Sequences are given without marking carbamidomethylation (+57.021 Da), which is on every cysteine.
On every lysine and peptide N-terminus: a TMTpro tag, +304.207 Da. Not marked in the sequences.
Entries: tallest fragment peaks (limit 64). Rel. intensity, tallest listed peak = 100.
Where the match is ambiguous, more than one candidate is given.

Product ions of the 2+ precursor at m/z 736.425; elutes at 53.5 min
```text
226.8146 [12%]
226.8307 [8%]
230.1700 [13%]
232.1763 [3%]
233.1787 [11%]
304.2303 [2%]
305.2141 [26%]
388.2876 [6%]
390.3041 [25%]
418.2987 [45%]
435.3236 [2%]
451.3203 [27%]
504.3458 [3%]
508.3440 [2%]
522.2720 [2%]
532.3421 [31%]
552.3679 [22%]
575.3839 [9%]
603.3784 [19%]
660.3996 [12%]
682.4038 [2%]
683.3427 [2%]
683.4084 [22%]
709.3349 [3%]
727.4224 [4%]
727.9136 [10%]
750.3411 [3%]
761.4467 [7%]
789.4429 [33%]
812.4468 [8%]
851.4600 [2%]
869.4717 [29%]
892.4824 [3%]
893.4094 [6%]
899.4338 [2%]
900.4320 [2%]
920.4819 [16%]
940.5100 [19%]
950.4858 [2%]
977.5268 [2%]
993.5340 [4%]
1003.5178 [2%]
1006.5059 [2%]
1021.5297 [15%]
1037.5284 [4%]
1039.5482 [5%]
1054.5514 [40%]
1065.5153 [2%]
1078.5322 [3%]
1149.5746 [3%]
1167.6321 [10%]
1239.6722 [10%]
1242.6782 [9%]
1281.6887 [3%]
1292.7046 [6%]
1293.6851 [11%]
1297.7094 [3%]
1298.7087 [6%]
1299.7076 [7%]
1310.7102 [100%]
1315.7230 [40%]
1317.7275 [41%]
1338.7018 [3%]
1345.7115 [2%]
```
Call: INAGEMTK (prob. 0.99)
Modified residues: only the fixed ones | Chemical formula: C51[13C]14H112N12[15N]4O19S | Bonds covered: 7 of 7 | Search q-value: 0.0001 | Observed mass: 1470.835 Da | Order taken from the database: none
Ions assigned:
| m/z | ion |
|---|---|
| 305.2141 | intact tag |
| 390.3041 | a1 |
| 418.2987 | b1 |
| 451.3203 | y1 |
| 504.3458 | a2 |
| 532.3421 | b2 |
| 552.3679 | y2 |
| 575.3839 | a3 |
| 603.3784 | b3 |
| 660.3996 | b4 |
| 683.4084 | y3 |
| 727.4224 | prec-H2O²⁺ |
| 727.9136 | prec-NH3²⁺ |
| 761.4467 | a5 |
| 789.4429 | b5 |
| 812.4468 | y4 |
| 851.4600 | y5-H2O |
| 869.4717 | y5 |
| 892.4824 | a6 |
| 920.4819 | b6 |
| 940.5100 | y6 |
| 993.5340 | a7 |
| 1003.5178 | b7-H2O |
| 1021.5297 | b7 |
| 1037.5284 | y7-NH3 |
| 1054.5514 | y7 |

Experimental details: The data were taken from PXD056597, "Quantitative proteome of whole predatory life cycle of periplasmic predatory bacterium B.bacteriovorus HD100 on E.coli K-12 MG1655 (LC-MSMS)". Sample from Bdellovibrio bacteriovorus HD100. The sample: strain: HD100 and K-12 MG1655; material: cell pellet; genotype: wild type; medium: Ca/HEPES buffer. Digestion of the proteins employed trypsin. Mass spectrometer used: Orbitrap Fusion Lumos.